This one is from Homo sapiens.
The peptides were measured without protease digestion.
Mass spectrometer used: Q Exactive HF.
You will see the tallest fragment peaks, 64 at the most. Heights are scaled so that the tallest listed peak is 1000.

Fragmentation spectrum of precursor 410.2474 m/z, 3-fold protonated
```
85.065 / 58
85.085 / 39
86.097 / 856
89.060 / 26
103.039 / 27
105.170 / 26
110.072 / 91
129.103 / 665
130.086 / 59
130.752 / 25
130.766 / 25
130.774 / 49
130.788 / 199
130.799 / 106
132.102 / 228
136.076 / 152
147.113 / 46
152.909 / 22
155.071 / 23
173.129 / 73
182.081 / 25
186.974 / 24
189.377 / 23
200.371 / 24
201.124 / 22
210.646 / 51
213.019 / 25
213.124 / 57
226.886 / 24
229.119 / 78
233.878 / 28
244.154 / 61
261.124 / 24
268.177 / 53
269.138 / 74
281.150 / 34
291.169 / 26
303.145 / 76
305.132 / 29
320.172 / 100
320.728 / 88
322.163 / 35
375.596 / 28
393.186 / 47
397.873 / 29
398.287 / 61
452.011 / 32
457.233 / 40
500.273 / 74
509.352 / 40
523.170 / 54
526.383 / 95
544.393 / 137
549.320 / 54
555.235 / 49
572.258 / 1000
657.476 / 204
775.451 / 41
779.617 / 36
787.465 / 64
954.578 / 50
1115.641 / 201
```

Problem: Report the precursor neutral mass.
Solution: The value is 1227.720 Da, the product of (m/z − 1.00728) and 3.

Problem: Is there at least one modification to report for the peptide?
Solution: None.

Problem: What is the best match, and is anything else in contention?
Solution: YRHDKRIKL
How sure: 90%

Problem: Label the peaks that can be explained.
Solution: 86.097 is imm(L/I), 110.072 is imm(H), 132.102 is y1, 136.076 is imm(Y), 229.119 is b3++, 303.145 is b2-NH3, 320.172 is b2, 320.728 is y5-NH3++, 398.287 is internal KRI, 457.233 is b3, 526.383 is internal KRIK, 549.320 is b8++, 555.235 is b4-NH3, 572.258 is b4, 657.476 is y5

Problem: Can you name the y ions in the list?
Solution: y1 and y5.

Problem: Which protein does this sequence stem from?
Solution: Ras-related protein Rab-3D (RAB3D, O95716), residues 65 to 73.

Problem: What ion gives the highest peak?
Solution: m/z 572.258, ion b4, the first 4 residues (YRHD), charge 1+.